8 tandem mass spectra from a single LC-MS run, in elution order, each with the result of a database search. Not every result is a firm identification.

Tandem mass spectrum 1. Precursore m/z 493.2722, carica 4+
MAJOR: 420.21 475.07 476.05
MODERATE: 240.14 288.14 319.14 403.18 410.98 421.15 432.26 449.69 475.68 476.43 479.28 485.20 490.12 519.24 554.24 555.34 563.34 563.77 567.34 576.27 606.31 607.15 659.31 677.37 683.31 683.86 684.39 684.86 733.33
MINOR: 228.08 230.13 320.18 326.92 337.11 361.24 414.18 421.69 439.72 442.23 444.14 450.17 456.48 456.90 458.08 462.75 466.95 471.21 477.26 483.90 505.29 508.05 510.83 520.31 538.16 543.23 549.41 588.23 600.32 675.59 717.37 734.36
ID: ALKESAKQTPAPAASVTGSR (probable)
Error: +0.2 ppm
Organism: Homo sapiens
Residues the ladder does not order: A1-E4, S5-A6, K7-A11, P12-A13, G18-R20
Peak annotations: 319.14 is y3, 403.18 is y4-NH3, 420.21 is y4, 421.15 is y4 13C, 442.23 is b4, 519.24 is y5, 520.31 is y5 13C, 563.34 is b11^2, 600.32 is b6, 606.31 is y6, 607.15 is y6 13C, 659.31 is y7-H2O, 677.37 is y7

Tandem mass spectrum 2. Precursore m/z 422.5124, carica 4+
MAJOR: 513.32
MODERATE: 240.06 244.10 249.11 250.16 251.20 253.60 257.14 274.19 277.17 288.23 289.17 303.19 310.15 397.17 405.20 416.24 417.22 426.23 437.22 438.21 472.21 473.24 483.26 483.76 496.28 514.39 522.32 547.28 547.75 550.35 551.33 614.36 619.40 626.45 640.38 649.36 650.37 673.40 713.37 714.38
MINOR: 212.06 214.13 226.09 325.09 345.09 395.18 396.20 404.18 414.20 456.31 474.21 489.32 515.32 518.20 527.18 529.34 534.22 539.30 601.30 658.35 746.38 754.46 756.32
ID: YLLAKDQTKIPIKR (confident)
Error: +0.8 ppm
Organism: Homo sapiens
Residues the ladder does not order: Y1-L2, A4-T8, K13-R14
Peak annotations: 249.11 is a2, 277.17 is b2, 303.19 is y2, 416.24 is y3, 496.28 is y4-NH3, 513.32 is y4, 514.39 is y4 13C, 626.45 is y5, 649.36 is y11^2, 754.46 is y6

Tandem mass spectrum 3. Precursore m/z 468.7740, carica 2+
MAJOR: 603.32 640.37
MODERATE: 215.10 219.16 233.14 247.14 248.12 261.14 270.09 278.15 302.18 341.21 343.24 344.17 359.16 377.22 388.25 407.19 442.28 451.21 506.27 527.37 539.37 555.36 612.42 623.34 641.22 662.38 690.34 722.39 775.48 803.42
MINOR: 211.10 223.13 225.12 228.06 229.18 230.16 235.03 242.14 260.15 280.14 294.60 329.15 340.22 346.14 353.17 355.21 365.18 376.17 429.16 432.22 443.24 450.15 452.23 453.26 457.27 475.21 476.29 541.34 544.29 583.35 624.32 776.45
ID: TIVFVETK (likely); TLVFVETK (unlikely)
The I/L forms fit the peaks equally well.
Peak annotations for the first candidate: 215.10 is b2, 359.16 is y3-H2O, 377.22 is y3, 476.29 is y4, 623.34 is y5, 624.32 is y5 13C, 722.39 is y6

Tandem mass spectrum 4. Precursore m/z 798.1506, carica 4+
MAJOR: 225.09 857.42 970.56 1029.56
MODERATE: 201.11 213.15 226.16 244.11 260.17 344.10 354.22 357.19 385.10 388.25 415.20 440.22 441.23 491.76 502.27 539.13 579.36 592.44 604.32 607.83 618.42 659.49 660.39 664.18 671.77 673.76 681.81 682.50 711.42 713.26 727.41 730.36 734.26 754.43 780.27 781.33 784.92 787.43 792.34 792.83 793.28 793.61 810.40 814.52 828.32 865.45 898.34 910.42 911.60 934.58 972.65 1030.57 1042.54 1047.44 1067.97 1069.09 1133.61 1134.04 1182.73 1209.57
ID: HSYFEKPKVDDEPMDVDKGPGSTKELIK (probable)
Error: +1.0 ppm
Organism: Homo sapiens
Residues the ladder does not order: H1-S2, F4-E5, P7-D11, E12-D17, P20-K24, E25-L26, I27-K28
Peak annotations: 225.09 is b2, 260.17 is y2, 388.25 is b3, 502.27 is y4, 579.36 is y11^2, 664.18 is b5, 673.76 is b11^2, 792.34 is b6, 972.65 is y9, 1029.56 is y10, 1030.57 is y10 13C

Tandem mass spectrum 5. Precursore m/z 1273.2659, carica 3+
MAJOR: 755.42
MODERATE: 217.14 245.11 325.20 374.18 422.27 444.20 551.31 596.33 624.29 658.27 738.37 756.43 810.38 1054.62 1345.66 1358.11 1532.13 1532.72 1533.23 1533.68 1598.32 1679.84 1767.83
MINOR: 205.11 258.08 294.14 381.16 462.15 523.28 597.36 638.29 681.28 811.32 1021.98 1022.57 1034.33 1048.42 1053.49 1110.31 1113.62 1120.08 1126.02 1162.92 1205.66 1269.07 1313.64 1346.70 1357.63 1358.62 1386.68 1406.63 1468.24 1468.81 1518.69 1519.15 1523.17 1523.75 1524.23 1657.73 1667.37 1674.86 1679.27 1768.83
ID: LMELHGEGSSSGKATGDETGAKVERADGYEPPVQESV (probable)
Error: +0.3 ppm
Organism: Homo sapiens
Residues the ladder does not order: L1-M2, L4-H5, G8-S11, G12-K13, A14-K22, V23-D27, G28-E30, P32-V33, Q34-E35, S36-V37
Peak annotations: 205.11 is y2, 217.14 is a2, 245.11 is b2, 374.18 is b3, 444.20 is y4-H2O, 462.15 is y4, 596.33 is a5 or b18^3, 624.29 is b5, 658.27 is y6, 681.28 is b6, 738.37 is y7-NH3, 755.42 is y7, 756.43 is y7 13C, 810.38 is b7, 811.32 is b7 13C, 1021.98 is b30^3, 1313.64 is b13, 1345.66 is y26^2, 1358.11 is b27^2, 1523.17 is b30-H2O^2, 1532.13 is b30^2, 1674.86 is y15, 1679.27 is b33^2

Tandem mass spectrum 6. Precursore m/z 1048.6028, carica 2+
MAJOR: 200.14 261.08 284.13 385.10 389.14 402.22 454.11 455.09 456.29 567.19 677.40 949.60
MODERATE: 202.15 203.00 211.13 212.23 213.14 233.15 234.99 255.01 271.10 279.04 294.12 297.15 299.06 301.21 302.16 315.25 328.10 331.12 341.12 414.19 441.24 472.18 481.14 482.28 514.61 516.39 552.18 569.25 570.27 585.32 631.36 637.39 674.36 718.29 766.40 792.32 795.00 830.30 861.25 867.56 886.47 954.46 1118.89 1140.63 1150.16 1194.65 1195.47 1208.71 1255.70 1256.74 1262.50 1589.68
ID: TTVVAQLKQLQAETEPIVK (probable)
Error: +1.0 ppm
Organism: Homo sapiens
Residues the ladder does not order: V4-A5, Q6-K8, Q9-Q11, A12-T14, P16-K19
Peak annotations: 203.00 is b2, 284.13 is b3-H2O, 302.16 is b3, 456.29 is y4, 472.18 is b5, 585.32 is y5, 886.47 is y8, 1255.70 is y11, 1256.74 is y11 13C

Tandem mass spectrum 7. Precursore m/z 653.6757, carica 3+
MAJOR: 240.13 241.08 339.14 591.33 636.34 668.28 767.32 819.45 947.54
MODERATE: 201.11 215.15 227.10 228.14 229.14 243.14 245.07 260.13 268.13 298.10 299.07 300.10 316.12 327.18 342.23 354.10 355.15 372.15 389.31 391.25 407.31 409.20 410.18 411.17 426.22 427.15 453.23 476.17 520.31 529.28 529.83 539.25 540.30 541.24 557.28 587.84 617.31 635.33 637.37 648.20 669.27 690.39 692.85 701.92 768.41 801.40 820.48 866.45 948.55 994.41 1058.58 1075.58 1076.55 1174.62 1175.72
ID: QGEELEVVQKEVAEMLK (confident)
Error: +1.1 ppm
Organism: Homo sapiens
Residues the ladder does not order: Q1-L5, E6-V7, L16-K17
Peak annotations: 260.13 is y2, 298.10 is b3-NH3, 391.25 is y3, 426.22 is b4-H2O, 427.15 is b4-NH3, 520.31 is y4, 529.28 is a5 or y9-H2O^2, 539.25 is b5-H2O, 557.28 is b5, 587.84 is y10^2, 591.33 is y5, 635.33 is b11^2, 668.28 is b6-H2O, 669.27 is b6-H2O 13C, 690.39 is y6, 692.85 is y12-H2O^2, 701.92 is y12^2, 767.32 is b7-H2O, 768.41 is b7-H2O 13C, 801.40 is y7-H2O, 819.45 is y7, 820.48 is y7 13C, 947.54 is y8, 948.55 is y8 13C, 1058.58 is y9-NH3, 1075.58 is y9, 1076.55 is y9 13C, 1174.62 is y10, 1175.72 is y10 13C

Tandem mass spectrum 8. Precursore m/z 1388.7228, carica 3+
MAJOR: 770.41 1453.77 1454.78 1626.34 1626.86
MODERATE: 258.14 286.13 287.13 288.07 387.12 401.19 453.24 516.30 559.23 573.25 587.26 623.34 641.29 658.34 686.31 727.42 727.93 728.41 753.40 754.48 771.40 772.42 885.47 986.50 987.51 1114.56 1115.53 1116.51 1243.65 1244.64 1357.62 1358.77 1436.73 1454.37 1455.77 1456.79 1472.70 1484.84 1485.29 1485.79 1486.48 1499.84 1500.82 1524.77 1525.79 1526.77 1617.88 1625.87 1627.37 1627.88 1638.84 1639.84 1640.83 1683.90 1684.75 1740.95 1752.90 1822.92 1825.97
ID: VWDDGIIDPADTRLVLGLSFSAALNAPIEKTDFGIFRM (probable)
Error: +1.5 ppm
Organism: Homo sapiens
Residues the ladder does not order: V1-W2, I7-D8, P9-R13, L14-A22, A23-L24, P27-I28, G34-I35, F36-M38
Peak annotations: 258.14 is a2, 286.13 is b2, 288.07 is y2-H2O, 401.19 is b3, 453.24 is y3, 516.30 is b4, 573.25 is b5, 623.34 is y5, 658.34 is a6, 686.31 is b6, 727.42 is y12^2, 753.40 is y6-NH3, 770.41 is y6, 771.40 is y6 13C, 885.47 is y7, 986.50 is y8, 987.51 is y8 13C, 1114.56 is y9, 1115.53 is y9 13C, 1243.65 is y10, 1244.64 is y10 13C, 1436.73 is b13-H2O or y12-NH3, 1453.77 is y12, 1454.78 is b13, 1455.77 is b13 13C, 1524.77 is y13, 1525.79 is b29^2, 1626.34 is y30^2, 1638.84 is y14, 1639.84 is y14 13C, 1822.92 is y16

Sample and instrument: The specimen is from Homo sapiens. Proximity labeling with split TurboID in HEK293A cells co-transfected with NTD-RRP1B and CTD-PP1g, labeled with biotin for 4 h, to identify proteins near the RRP1B–PP1γ complex. Biotinylated proteins were affinity-purified and either digested on-bead or separated by SDS-PAGE. Streptavidin-agarose affinity purification of biotinylated proteins from one 15 cm dish; on-bead tryptic digestion; LC-MS/MS on LTQ Orbitrap with 45 or 60 min gradients; MaxQuant analysis. The sample: strain: HEK293A; material: cells; genotype: co-transfected NTD-RRP1B and CTD-PP1g split TurboID; treatment: biotin labeling; time: 4 h biotin labeling; extract: streptavidin affinity purification, on-bead digestion. Protein cleavage by trypsin. Spectra were acquired by HCD fragmentation; the instrument was LTQ Orbitrap. The fragment scans are low resolution (about ±0.5 m/z).